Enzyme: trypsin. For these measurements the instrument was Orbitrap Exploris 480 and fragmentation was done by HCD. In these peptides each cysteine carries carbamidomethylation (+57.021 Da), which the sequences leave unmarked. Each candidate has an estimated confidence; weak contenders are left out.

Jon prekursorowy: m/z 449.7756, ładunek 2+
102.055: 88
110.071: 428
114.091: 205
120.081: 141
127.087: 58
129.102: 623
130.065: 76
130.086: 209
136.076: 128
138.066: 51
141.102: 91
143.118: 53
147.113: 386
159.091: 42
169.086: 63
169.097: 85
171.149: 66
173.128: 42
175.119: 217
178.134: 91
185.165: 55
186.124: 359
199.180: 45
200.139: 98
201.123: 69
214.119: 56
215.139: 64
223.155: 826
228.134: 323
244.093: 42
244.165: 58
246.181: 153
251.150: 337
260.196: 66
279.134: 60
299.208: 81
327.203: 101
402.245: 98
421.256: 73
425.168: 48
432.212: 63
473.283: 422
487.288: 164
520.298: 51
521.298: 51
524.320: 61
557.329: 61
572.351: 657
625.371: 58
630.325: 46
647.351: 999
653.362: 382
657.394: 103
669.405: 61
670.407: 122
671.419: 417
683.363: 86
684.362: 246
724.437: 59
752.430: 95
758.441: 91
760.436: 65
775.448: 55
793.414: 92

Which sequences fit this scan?
GGIVVAVQR
Reliability: 98%
Runners-up: -

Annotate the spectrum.
y1: 175.119
a3: 200.139
b3: 228.134
a4: 299.208
b4: 327.203
y3: 402.245
y4: 473.283
y5: 572.351
y6: 671.419
b8: 724.437

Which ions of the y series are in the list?
y1, y3, y4, y5 and y6.